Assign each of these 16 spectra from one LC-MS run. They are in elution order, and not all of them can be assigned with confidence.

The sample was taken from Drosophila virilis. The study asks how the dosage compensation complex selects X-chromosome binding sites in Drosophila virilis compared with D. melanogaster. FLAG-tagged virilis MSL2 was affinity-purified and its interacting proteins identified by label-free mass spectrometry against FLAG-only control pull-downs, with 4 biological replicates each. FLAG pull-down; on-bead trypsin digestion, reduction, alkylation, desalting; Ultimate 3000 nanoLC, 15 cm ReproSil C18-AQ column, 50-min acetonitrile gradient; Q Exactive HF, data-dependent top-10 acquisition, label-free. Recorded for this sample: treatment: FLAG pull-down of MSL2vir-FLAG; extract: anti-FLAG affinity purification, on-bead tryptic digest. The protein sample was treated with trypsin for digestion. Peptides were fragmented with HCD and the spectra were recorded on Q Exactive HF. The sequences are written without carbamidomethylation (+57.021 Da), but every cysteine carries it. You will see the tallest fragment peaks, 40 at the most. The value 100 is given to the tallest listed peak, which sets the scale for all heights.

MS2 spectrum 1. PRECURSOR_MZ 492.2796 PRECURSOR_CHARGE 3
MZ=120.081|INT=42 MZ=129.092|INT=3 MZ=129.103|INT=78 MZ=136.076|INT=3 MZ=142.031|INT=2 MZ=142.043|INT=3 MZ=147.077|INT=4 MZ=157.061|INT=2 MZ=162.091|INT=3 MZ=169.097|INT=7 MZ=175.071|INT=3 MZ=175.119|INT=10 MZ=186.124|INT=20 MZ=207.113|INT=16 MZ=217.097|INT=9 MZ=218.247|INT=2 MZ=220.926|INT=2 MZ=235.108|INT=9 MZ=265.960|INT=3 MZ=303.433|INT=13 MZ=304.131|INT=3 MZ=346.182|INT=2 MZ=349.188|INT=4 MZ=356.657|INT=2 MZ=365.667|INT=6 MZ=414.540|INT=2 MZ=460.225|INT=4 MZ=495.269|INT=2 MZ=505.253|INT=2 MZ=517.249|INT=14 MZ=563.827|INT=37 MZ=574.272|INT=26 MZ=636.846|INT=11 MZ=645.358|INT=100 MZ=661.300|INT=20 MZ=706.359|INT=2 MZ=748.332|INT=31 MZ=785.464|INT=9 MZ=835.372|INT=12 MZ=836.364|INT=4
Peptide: GKYGQRPAKNTVR (90%)
Chemical formula: C63H107N23O18
Monoisotopic mass: 1473.8164 Da
Precursor error: +0.4 ppm
Residues whose order the peaks leave open: G1-K2, G4-R6, P7-V12
Fragment ions: 175.119: y1 | 785.464: y7 | 563.827: y10++ | 645.358: y11++ | 186.124: b2 | 349.188: b3 | 636.846: y11-NH3++ | 169.097: b2-NH3 | 505.253: int YGQR | 136.076: Imm-Y
Likely interfering peptide: FSSSGGGGGGGR (2+), giving 235.108: b2 | 346.182: y4 | 460.225: y6 | 517.249: y7 | 574.272: y8 | 661.300: y9 | 748.332: y10 | 835.372: y11

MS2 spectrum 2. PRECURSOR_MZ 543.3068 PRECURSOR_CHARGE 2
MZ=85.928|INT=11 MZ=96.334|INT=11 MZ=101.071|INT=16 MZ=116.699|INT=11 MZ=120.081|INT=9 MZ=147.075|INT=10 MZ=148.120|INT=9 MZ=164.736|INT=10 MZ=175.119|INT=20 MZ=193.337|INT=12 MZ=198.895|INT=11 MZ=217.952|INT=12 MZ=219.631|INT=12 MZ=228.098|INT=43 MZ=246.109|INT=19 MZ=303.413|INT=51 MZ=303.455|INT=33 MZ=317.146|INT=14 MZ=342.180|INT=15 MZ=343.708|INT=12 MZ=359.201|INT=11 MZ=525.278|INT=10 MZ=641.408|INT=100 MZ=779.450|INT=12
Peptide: SSAAQPLQKR (90%)
Chemical formula: C45H80N16O15
Monoisotopic mass: 1084.5989 Da
Precursor error: +0.1 ppm
Residues whose order the peaks leave open: S1-A3, P6-K9
Fragment ions: 175.119: y1 | 641.408: y5 | 246.109: b3 | 317.146: b4 | 228.098: b3-H2O | 147.075: a2 | 101.071: Imm-Q

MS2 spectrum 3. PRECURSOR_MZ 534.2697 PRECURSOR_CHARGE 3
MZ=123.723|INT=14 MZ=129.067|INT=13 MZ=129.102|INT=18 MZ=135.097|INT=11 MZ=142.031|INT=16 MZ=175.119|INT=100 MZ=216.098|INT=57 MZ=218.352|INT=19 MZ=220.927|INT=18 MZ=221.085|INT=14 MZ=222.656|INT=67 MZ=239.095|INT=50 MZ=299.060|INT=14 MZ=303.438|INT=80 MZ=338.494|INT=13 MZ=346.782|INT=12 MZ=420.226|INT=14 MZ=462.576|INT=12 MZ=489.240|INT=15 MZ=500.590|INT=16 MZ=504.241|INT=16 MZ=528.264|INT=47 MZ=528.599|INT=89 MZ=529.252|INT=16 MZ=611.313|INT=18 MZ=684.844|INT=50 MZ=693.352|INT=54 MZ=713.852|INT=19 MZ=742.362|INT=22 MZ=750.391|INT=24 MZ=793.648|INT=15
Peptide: TNFNERHEEIRR (90%)
Chemical formula: C66H105N25O22
Monoisotopic mass: 1599.7866 Da
Precursor error: +0.4 ppm
Residues whose order the peaks leave open: F3-R6, H7-E9, I10-R11
Fragment ions: 175.119: y1 | 222.656: y3++ | 420.226: y6++ | 693.352: y10++ | 462.576: y10+++ | 750.391: y11++ | 500.590: y11+++ | 216.098: b2 | 713.852: b11++ | 611.313: y9-NH3++ | 684.844: y10-NH3++ | 528.264: precursor-H2O+++ | 528.599: precursor-NH3+++

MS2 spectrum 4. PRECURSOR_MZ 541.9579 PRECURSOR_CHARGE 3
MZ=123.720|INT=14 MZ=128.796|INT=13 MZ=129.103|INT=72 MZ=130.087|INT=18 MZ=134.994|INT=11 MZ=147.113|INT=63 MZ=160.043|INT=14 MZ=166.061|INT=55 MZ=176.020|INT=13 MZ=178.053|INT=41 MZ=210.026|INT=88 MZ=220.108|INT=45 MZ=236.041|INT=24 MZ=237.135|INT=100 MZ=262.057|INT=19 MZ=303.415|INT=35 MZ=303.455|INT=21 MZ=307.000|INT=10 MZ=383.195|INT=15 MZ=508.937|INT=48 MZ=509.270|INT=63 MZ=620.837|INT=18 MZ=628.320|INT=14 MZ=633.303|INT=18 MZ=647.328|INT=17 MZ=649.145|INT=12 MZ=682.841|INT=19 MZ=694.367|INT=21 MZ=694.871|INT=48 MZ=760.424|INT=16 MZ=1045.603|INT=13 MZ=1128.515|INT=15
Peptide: VHFKNTHETAQAIK (90%)
Chemical formula: C72H114N22O21
Monoisotopic mass: 1622.8529 Da
Precursor error: -0.6 ppm
Residues whose order the peaks leave open: K4-H7, E8-Q11
Fragment ions: 147.113: y1 | 760.424: y7 | 620.837: y11++ | 694.367: y12++ | 508.937: y13+++ | 237.135: b2 | 647.328: b11++ | 682.841: b12++ | 129.103: y1-H2O | 130.087: y1-NH3 | 509.270: y13+++ isotope

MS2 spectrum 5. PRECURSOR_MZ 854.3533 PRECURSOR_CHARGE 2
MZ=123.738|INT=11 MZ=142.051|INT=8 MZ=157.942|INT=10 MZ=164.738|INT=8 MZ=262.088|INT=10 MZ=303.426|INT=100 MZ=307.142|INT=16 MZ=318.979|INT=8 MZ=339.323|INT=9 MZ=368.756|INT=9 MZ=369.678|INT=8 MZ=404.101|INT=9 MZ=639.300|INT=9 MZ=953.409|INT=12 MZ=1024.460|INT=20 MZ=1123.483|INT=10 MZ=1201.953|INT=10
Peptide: CTCYVAGKSCVDCK (90%)
Chemical formula: C67H110N20O24S4
Monoisotopic mass: 1706.6885 Da
Precursor error: +2.1 ppm
Residues whose order the peaks leave open: C1-T2, C3-V5, G7-D12, C13-K14
Fragment ions: 307.142: y2 | 953.409: y8 | 1024.460: y9 | 262.088: b2 | 404.101: b3-H2O

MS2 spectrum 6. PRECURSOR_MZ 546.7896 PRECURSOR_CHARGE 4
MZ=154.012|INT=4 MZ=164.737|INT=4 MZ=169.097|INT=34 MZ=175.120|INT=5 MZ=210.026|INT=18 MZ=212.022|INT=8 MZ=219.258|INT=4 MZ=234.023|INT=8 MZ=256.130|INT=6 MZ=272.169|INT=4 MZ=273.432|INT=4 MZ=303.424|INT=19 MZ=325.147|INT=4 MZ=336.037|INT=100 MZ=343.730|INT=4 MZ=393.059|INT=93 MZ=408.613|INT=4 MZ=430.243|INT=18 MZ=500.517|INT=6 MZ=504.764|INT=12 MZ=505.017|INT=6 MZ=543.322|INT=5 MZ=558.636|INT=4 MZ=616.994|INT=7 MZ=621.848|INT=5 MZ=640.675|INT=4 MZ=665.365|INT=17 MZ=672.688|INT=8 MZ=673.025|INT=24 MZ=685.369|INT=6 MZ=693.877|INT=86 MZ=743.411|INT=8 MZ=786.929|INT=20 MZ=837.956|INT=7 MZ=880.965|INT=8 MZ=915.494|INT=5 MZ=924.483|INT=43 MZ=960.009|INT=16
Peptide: PAPASSTSVGSGSRSPSKLSAPR (99%)
Chemical formula: C90H154N30O33
Monoisotopic mass: 2183.1295 Da
Precursor error: -0.1 ppm
Residues whose order the peaks leave open: P1-A2, G12-K18, S20-A21
Fragment ions: 175.120: y1 | 272.169: y2 | 430.243: y4 | 543.322: y5 | 621.848: y12++ | 665.365: y13++ | 693.877: y14++ | 743.411: y15++ | 786.929: y16++ | 558.636: y17+++ | 880.965: y18++ | 924.483: y19++ | 960.009: y20++ | 672.688: y21+++ | 504.764: y21++++ | 169.097: b2 | 685.369: y14-NH3++ | 256.130: int PAS | 505.017: y21++++ isotope

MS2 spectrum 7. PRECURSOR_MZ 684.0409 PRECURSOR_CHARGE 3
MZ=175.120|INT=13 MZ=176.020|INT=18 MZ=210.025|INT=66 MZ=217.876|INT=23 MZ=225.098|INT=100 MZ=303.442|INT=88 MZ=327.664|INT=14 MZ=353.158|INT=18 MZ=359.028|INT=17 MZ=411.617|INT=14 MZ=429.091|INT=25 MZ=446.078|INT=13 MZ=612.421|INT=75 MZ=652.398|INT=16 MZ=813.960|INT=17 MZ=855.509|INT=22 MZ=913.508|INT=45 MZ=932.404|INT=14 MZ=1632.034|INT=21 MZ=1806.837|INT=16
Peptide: SHQALENTSKVQDPIVKR (90%)
Chemical formula: C87H148N28O29
Monoisotopic mass: 2049.0967 Da
Precursor error: +2.0 ppm
Residues whose order the peaks leave open: S1-H2, L5-V11, Q12-D13, P14-K17
Fragment ions: 175.120: y1 | 612.421: y5 | 855.509: y7 | 813.960: y14++ | 913.508: y16++ | 225.098: b2 | 353.158: b3

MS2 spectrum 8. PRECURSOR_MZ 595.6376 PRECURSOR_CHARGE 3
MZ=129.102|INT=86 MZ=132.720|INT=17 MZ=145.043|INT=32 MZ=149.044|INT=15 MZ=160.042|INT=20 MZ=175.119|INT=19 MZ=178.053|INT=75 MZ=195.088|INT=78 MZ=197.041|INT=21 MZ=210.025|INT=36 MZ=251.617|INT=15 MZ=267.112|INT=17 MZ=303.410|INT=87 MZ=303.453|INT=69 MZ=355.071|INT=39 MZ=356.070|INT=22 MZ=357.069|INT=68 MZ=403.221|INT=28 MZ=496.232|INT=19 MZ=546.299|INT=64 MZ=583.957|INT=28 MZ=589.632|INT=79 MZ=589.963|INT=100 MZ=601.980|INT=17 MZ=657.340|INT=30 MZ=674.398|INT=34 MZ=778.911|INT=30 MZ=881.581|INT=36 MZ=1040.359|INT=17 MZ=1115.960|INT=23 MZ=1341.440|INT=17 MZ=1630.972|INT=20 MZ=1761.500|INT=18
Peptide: QTIEHEIEMKEKNR (90%)
Chemical formula: C74H125N23O26S
Monoisotopic mass: 1783.8887 Da
Precursor error: +1.3 ppm
Residues whose order the peaks leave open: Q1-E4, H5-E8, E11-N13
Fragment ions: 175.119: y1 | 546.299: y4 | 674.398: y5 | 403.221: y6++ | 657.340: y10++ | 589.632: precursor-H2O+++ | 589.963: precursor-NH3+++

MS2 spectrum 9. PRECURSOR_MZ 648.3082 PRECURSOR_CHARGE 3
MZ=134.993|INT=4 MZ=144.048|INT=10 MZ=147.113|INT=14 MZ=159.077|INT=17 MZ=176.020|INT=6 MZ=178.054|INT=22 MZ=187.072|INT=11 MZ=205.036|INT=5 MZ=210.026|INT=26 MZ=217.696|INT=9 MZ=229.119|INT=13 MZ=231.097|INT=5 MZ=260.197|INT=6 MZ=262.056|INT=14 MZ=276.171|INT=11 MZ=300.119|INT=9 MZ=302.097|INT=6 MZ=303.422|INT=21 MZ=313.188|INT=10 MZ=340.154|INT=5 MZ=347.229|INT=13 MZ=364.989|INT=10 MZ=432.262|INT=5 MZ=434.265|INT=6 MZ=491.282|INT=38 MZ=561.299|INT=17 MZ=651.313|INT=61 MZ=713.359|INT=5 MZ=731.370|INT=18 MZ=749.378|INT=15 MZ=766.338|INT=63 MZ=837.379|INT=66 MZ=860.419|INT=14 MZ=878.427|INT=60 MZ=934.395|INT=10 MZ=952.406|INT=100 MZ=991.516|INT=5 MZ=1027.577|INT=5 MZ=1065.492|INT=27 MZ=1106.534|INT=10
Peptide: FKGVESTELDADCGSSIK (99%)
Chemical formula: C81H131N21O32S
Monoisotopic mass: 1941.8990 Da
Precursor error: +2.0 ppm
Residues whose order the peaks leave open: F1-K2, G3-V4, S6-T7
Fragment ions: 147.113: y1 | 260.197: y2 | 347.229: y3 | 434.265: y4 | 491.282: y5 | 651.313: y6 | 766.338: y7 | 837.379: y8 | 952.406: y9 | 1065.492: y10 | 276.171: b2 | 432.262: b4 | 561.299: b5 | 749.378: b7 | 878.427: b8 | 991.516: b9 | 1106.534: b10 | 934.395: y9-H2O | 731.370: b7-H2O | 860.419: b8-H2O | 159.077: int DA-CO | 187.072: int DA | 229.119: int VE | 231.097: int TE | 302.097: int DAD

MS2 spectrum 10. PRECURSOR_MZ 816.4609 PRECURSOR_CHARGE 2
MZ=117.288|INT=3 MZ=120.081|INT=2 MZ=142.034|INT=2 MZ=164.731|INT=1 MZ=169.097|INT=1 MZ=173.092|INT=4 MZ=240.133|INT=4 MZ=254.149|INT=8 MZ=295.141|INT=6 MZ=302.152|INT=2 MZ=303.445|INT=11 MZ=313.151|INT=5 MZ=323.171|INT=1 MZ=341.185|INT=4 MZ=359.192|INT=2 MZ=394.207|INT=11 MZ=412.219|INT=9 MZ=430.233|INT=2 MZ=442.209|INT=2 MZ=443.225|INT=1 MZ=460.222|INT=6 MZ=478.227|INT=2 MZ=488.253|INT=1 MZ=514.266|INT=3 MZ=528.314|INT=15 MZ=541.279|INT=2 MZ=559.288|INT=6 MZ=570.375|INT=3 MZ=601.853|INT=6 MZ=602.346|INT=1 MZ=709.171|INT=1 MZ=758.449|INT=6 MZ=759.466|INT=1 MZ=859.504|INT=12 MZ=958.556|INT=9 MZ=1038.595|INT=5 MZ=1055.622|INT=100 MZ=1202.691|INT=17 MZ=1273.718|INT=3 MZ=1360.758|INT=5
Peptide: ATVSAFPVTSTPVKAR (99%)
Chemical formula: C73H122N20O22
Monoisotopic mass: 1630.9043 Da
Precursor error: +1.8 ppm
Residues whose order the peaks leave open: A1-T2, S10-T11, P12-R16
Fragment ions: 570.375: y5 | 758.449: y7 | 859.504: y8 | 958.556: y9 | 1055.622: y10 | 528.314: y10++ | 1202.691: y11 | 601.853: y11++ | 1273.718: y12 | 1360.758: y13 | 173.092: b2 | 359.192: b4 | 430.233: b5 | 1038.595: y10-NH3 | 254.149: b3-H2O | 341.185: b4-H2O | 412.219: b5-H2O | 559.288: b6-H2O | 120.081: Imm-F

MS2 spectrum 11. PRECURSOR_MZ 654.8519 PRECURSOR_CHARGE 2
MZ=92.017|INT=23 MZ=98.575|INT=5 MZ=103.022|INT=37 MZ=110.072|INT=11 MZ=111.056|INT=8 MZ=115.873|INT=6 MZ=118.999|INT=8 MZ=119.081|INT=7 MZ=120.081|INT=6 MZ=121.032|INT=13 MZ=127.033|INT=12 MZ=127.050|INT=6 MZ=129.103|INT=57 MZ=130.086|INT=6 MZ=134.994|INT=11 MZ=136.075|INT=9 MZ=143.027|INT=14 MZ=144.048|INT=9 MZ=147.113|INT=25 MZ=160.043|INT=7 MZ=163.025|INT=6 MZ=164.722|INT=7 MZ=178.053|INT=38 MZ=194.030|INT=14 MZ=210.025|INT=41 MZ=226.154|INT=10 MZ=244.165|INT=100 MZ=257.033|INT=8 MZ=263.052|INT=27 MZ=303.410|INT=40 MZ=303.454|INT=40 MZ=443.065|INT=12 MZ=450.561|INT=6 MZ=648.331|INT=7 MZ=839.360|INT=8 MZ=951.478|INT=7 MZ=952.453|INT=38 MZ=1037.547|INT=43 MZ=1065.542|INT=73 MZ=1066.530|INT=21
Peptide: EYNREFLLPK (90%)
Chemical formula: C61H93N15O17
Monoisotopic mass: 1307.6874 Da
Precursor error: +1.4 ppm
Residues whose order the peaks leave open: E1-F6
Fragment ions: 147.113: y1 | 244.165: y2 | 839.360: b6 | 952.453: b7 | 1065.542: b8 | 129.103: y1-H2O | 130.086: y1-NH3 | 226.154: y2-H2O | 1037.547: a8 | 120.081: Imm-F | 136.075: Imm-Y

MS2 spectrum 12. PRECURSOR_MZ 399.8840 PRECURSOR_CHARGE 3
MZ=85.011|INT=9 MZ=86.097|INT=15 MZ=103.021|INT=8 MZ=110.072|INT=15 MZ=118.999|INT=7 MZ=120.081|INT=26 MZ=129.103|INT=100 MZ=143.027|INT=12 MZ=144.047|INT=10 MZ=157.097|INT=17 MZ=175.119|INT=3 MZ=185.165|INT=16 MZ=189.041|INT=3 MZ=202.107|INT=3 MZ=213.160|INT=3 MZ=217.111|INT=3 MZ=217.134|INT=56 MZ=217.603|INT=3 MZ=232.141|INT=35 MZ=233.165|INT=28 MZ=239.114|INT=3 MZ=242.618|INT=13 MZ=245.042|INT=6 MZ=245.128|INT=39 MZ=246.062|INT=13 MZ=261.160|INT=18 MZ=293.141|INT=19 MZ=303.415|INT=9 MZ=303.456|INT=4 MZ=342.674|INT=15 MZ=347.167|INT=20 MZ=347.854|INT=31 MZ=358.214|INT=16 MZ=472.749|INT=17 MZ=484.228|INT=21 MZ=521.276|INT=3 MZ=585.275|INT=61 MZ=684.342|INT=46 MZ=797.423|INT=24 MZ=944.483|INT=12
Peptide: GVPFLVTHDGR (99%)
Chemical formula: C54H84N16O15
Monoisotopic mass: 1196.6302 Da
Precursor error: -0.0 ppm
Residues whose order the peaks leave open: G1-V2
Fragment ions: 175.119: y1 | 232.141: y2 | 347.167: y3 | 484.228: y4 | 242.618: y4++ | 585.275: y5 | 293.141: y5++ | 684.342: y6 | 342.674: y6++ | 797.423: y7 | 944.483: y8 | 472.749: y8++ | 521.276: y9++ | 347.854: y9+++ | 157.097: b2 | 129.103: a2 | 185.165: int LV-CO | 213.160: int LV | 217.134: int PF-CO | 233.165: int FL-CO | 239.114: int TH | 245.128: int PF | 261.160: int FL | 358.214: int PFL | 86.097: Imm-L/I | 110.072: Imm-H | 120.081: Imm-F

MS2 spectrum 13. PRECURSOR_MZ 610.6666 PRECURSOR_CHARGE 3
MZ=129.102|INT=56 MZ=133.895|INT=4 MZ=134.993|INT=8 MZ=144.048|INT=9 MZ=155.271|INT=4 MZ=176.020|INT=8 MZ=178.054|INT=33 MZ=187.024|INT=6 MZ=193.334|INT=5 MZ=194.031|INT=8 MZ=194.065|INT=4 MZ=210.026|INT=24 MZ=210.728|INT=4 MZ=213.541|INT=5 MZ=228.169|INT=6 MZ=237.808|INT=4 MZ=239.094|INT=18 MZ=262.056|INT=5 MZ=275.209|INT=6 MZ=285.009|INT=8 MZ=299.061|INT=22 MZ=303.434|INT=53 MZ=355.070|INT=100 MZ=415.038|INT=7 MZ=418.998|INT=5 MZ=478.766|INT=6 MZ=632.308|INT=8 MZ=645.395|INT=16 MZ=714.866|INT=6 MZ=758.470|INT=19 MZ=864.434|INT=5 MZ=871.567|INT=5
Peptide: VKTGEEADELLEQIKK (90%)
Chemical formula: C79H136N20O29
Monoisotopic mass: 1828.9782 Da
Precursor error: -0.1 ppm
Residues whose order the peaks leave open: V1-K2, T3-E9, E12-I14
Fragment ions: 275.209: y2 | 645.395: y5 | 758.470: y6 | 871.567: y7 | 228.169: b2 | 129.102: y1-H2O

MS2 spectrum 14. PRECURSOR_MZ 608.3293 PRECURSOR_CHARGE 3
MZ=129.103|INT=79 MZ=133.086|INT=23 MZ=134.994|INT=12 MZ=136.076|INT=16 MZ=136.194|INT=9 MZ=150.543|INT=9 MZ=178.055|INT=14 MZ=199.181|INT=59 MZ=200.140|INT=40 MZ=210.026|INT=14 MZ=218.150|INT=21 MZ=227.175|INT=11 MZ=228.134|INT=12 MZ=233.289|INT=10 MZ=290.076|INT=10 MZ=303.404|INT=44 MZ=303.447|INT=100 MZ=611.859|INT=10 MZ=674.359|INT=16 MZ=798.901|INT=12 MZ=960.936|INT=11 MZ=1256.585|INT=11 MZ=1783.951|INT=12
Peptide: ILNLLENHTTPLMDAK (90%)
Chemical formula: C80H135N21O25S
Monoisotopic mass: 1821.9659 Da
Precursor error: +0.1 ppm
Residues whose order the peaks leave open: N3-L5, E6-T10, P11-D14, A15-K16
Fragment ions: 218.150: y2 | 674.359: y6 | 1256.585: y11 | 798.901: y14++ | 227.175: b2 | 129.103: y1-H2O | 200.140: y2-H2O | 199.181: a2

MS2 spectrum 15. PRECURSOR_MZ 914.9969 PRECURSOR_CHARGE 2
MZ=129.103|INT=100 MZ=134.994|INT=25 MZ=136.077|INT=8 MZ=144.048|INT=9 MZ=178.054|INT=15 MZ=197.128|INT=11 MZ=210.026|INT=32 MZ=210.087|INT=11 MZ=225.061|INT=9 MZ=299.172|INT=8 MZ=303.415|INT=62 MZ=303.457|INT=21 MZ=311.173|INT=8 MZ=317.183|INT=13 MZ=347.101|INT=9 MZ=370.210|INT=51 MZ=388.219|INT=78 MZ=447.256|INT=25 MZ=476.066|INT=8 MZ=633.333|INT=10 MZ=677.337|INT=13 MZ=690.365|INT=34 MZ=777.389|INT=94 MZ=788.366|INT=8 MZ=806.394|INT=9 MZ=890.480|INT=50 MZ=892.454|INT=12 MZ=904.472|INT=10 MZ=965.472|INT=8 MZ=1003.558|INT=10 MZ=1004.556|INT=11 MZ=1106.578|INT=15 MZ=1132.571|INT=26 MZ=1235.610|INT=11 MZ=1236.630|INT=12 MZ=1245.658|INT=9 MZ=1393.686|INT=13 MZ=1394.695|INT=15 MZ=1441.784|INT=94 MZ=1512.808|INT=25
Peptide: STKAPVIDLVQFGYYK (90%)
Chemical formula: C87H133N19O24
Monoisotopic mass: 1827.9771 Da
Precursor error: +1.2 ppm
Residues whose order the peaks leave open: S1-K3, P5-V6, D8-L9, V10-Q11, F12-K16
Fragment ions: 677.337: y5 | 904.472: y7 | 1132.571: y9 | 1245.658: y10 | 1441.784: y12 | 1512.808: y13 | 317.183: b3 | 388.219: b4 | 129.103: y1-H2O | 788.366: y6-NH3 | 299.172: b3-H2O | 370.210: b4-H2O | 136.077: Imm-Y

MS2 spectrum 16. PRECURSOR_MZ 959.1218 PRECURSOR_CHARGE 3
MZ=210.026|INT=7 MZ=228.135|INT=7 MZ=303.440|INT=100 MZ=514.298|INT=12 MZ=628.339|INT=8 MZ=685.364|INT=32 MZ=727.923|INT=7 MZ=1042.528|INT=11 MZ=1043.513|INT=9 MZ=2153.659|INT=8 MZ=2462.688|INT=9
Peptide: LNPLSYGYNVYEEQYDELGNPIER (60%)
Fragment ions: 514.298: y4 | 628.339: y5 | 685.364: y6 | 1042.528: y9 | 228.135: b2